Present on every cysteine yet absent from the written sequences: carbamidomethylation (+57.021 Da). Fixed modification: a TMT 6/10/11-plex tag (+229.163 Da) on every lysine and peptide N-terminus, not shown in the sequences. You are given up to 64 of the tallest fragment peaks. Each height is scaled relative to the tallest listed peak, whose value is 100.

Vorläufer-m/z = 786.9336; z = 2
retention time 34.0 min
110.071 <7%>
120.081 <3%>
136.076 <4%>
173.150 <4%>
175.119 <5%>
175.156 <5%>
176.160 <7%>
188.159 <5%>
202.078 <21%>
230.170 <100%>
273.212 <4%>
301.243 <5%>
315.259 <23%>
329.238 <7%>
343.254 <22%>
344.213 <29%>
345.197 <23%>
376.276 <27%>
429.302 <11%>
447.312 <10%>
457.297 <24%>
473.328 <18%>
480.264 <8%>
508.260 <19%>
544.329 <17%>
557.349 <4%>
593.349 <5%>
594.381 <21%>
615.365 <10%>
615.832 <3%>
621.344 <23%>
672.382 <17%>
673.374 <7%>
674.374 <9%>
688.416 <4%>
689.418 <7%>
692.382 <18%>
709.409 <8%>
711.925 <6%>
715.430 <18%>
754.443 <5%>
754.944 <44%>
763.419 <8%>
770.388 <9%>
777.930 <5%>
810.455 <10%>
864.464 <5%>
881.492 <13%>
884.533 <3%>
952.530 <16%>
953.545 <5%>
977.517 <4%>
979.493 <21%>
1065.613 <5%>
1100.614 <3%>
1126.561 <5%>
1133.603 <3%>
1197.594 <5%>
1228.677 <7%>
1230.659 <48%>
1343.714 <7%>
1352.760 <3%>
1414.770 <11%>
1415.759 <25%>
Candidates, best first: {"DYLAATDFAK": "99%"}
Modifications: only the fixed ones
Elemental formula: C67[13C]8H115N13[15N]2O21
Precursor error: -4.7 ppm
Source protein: S9 family peptidase (EU348_10170, A0A411DME2)
Neutral mass: 1571.853 Da
Order not shown by the fragments: none
Fragment ions:
immonium F 120.08
immonium Y 136.08
cleaved tag 230.17
b1 345.20
y1 376.28
y2-18 429.30
y2 447.31
a2 480.26
b2 508.26
a3 593.35
y3 594.38
b3 621.34
b4-18 674.37
b4 692.38
y4 709.41
b5 763.42
p-18^2 777.93
y5 810.46
b6 864.46
y6 881.49
y7 952.53
b7 979.49
y8 1065.61
b8 1126.56
b9 1197.59
y9 1228.68

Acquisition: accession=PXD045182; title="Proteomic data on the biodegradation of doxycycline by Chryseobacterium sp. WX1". This sample is of Chryseobacterium sp. P567 origin. Experimental condition: strain: WX1; material: cells; time: 24 h; medium: doxycycline degradation medium. enzyme=trypsin. Tandem mass spectra were obtained on Orbitrap Exploris 480 by means of HCD fragmentation.